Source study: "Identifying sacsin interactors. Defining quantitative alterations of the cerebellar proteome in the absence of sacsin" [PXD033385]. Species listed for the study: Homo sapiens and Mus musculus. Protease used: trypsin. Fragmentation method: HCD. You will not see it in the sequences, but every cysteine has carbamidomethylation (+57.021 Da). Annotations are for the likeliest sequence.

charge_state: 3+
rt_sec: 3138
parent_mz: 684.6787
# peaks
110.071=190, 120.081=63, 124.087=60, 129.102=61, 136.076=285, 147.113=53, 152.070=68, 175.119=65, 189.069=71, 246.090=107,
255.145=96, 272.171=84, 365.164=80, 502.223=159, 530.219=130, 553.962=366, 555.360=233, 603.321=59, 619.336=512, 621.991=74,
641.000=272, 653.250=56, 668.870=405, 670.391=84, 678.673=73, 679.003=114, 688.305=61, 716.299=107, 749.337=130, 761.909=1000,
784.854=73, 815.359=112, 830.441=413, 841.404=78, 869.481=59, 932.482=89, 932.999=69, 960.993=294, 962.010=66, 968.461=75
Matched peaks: 175.119 is y1+ | 272.171 is y2+ | 555.360 is y5+ | 670.391 is y6+ | 869.481 is y8+ | 619.336 is y11++ | 668.870 is y12++ | 761.909 is y13++ | 830.441 is y14++ | 932.482 is y16++ | 621.991 is y16+++ | 960.993 is y17++ | 641.000 is y17+++ | 189.069 is b2+ | 246.090 is b3+ | 530.219 is b5+ | 716.299 is b6+ | 815.359 is b7+ | 749.337 is b13++ | 784.854 is b14++ | 841.404 is b15++ | 255.145 is y2-NH3+ | 502.223 is a5+ | 688.305 is a6+ | 678.673 is precursor-H2O+++ | 679.003 is precursor-NH3+++ | 110.071 is immonium H | 120.081 is immonium F
Peptide call: MGGFHWVPRDAQDALVPR
Certainty: near certain, 99%
Mods: none | Chemical formula: C92H138N28O24S | Calculated mass: 2051.0159 Da | Mass error: -0.8 ppm